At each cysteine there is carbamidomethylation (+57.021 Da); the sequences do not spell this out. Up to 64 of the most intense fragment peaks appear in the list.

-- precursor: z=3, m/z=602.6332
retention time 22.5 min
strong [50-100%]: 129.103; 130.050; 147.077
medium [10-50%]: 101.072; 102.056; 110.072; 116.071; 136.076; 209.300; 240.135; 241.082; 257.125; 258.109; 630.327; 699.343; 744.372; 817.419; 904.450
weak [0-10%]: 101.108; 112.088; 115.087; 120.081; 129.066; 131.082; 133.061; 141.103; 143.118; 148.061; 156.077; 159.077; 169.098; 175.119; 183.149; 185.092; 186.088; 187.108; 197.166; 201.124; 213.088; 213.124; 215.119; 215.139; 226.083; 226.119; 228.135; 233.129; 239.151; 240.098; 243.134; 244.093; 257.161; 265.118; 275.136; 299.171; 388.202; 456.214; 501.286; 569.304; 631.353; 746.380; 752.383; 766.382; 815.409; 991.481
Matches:
1) KQMLENASSADRTVQQ, probability 0.99
Modifications: none; Precursor error: +2.2 ppm; Cleavages seen: 12 of 15; Neutral mass: 1804.878 Da
Peak identities: 147.077 -> y1+; 275.136 -> y2+; 631.353 -> y5+; 746.380 -> y6+; 817.419 -> y7+; 904.450 -> y8+; 991.481 -> y9+; 257.161 -> b2+; 388.202 -> b3+; 501.286 -> b4+; 630.327 -> b5+; 744.372 -> b6+; 815.409 -> b7+; 766.382 -> b14++; 129.066 -> y1-H2O+; 130.050 -> y1-NH3+; 257.125 -> y2-H2O+; 258.109 -> y2-NH3+; 239.151 -> b2-H2O+; 240.135 -> b2-NH3+; 101.108 -> a1+; 101.072 -> Q immonium; 102.056 -> E immonium; 112.088 -> R-NH3 immonium

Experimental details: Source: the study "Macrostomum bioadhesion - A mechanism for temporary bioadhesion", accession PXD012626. Material from Macrostomum lignano was analysed. Conditions of this sample: strain: DV1; material: tail tissue; extract: deglycosylated. The protease used was Lys-N. Note that the data were acquired on Q Exactive with HCD fragmentation.